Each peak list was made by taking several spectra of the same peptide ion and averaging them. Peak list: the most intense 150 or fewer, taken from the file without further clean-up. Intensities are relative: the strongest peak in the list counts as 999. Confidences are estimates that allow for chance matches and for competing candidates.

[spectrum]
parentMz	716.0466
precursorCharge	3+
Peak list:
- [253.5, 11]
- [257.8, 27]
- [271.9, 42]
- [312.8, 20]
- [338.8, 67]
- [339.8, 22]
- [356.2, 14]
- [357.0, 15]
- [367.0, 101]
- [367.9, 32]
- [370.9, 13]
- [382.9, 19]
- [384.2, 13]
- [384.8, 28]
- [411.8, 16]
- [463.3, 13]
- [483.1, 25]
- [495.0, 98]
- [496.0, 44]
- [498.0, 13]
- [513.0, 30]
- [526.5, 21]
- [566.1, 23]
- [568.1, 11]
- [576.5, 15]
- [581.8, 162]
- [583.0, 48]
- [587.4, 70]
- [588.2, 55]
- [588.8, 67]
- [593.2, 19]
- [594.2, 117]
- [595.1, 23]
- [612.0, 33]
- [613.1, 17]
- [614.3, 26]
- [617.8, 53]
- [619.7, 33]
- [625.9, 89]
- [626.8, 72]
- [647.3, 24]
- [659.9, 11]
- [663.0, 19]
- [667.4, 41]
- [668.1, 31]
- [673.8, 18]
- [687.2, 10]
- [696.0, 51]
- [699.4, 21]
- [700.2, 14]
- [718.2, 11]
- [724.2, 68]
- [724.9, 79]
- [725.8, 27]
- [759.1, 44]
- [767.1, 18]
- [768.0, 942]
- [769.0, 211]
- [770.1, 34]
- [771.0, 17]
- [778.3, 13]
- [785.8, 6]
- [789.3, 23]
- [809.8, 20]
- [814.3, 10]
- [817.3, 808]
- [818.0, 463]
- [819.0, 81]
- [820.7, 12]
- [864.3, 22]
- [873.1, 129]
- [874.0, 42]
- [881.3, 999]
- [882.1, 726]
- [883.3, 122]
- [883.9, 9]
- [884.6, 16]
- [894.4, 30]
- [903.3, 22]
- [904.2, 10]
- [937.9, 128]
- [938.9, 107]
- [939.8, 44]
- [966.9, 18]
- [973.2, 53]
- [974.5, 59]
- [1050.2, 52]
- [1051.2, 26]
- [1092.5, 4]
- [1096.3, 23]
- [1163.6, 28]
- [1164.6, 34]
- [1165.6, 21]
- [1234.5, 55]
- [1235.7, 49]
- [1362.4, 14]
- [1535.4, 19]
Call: EAAIQVSNVAIFNAATGKADR
Estimated probability: 99%
Intensity explained: 45%; Species: Escherichia coli; Residues whose order the peaks leave open: E1-A3, N8-V9, I11-N13, T16-R21
Peaks accounted for:
  881.3 y17^2
  768.0 y15^2
  817.3 y16^2
  937.9 y18^2
  594.2 b6-H2O
  367.0 b4-H2O
  625.9 y18^3
  617.8 y12^2
  367.9 b4-H2O iso1
  894.4 b9-H2O
  1163.6 y11
  647.3 y6
  789.3 y8
  595.1 b6-H2O iso1
  699.4 b7

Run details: The origin of the sample is Escherichia coli. For these spectra the fragmentation method was CID. The fragment scans are low resolution (about ±0.5 m/z).